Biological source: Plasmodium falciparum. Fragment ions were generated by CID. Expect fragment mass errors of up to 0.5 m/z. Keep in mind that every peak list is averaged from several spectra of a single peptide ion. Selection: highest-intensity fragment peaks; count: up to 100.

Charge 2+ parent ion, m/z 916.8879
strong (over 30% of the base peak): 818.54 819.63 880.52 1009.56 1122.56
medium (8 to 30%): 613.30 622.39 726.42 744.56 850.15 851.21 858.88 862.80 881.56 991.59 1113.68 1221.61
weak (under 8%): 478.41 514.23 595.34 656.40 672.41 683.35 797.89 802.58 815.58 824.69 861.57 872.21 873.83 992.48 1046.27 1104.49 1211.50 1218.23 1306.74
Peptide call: SVS(ph)EEVLEEEGSTTEK
Match probability: 0.50
Close rivals: S(ph)VSEEVLEEEGSTTEK (confidence 0.35)
The fragments leave the site open.
Annotation under the best match: y4+ = 478.41, b5-H3PO4+ = 514.23, b6-H3PO4+ = 613.30, y6+ = 622.39, a6+ = 683.35, b7-H3PO4+ = 726.42, y15-H3PO4++ = 824.69, y8+ = 880.52, y8+ isotope = 881.56, y9+ = 1009.56, y10-H2O+ = 1104.49, b10-H3PO4+ = 1113.68, y10+ = 1122.56, b10+ = 1211.50, y11+ = 1221.61